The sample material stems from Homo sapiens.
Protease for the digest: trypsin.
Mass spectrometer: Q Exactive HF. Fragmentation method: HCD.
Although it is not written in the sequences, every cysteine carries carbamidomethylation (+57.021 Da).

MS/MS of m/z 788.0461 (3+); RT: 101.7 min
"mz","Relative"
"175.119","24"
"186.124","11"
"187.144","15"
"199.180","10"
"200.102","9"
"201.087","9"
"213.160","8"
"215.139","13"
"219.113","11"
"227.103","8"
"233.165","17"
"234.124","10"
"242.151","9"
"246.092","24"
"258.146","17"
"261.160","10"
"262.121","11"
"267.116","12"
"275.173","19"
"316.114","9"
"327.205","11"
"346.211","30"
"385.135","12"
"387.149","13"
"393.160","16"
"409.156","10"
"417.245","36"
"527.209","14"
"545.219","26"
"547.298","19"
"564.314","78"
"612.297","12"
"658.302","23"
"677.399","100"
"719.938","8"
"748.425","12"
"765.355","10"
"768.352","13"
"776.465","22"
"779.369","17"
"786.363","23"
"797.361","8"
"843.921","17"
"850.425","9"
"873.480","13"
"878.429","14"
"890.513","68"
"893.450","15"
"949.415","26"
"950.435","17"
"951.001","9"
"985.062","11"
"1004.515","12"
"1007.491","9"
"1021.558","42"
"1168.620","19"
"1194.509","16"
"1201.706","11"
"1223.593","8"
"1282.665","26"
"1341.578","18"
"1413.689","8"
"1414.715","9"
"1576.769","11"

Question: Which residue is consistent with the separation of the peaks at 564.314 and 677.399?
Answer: The residue matching the gap of 113.085 is leucine or isoleucine (L/I), residue mass 113.084.

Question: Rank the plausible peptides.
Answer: AAEDSALQYMNFMNVIFAAQK
Confidence: 0.99

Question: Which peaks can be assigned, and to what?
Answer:
int AQ 200.10
int AE 201.09
int VI 213.16
int FA 219.11
int IF-CO 233.17
int NF-CO 234.12
int LQ 242.15
int MN 246.09
y2-NH3 258.15
int IF 261.16
int NF 262.12
y2 275.17
int AED 316.11
int NVI 327.21
y3 346.21
b4 387.15
int MNF 393.16
int YMN 409.16
y4 417.25
b6-H2O 527.21
b6 545.22
y5 564.31
b7 658.30
y6 677.40
b8-H2O 768.35
y7 776.47
b8 786.36
y8-NH3 873.48
y8 890.51
b9 949.42
y9-NH3 1004.52
y9 1021.56
y10 1168.62
b11 1194.51
y11 1282.67
b12 1341.58
y12 1413.69
y13 1576.77

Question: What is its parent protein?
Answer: General transcription factor IIH subunit 3 (GTF2H3, Q13889), residues 166 to 186.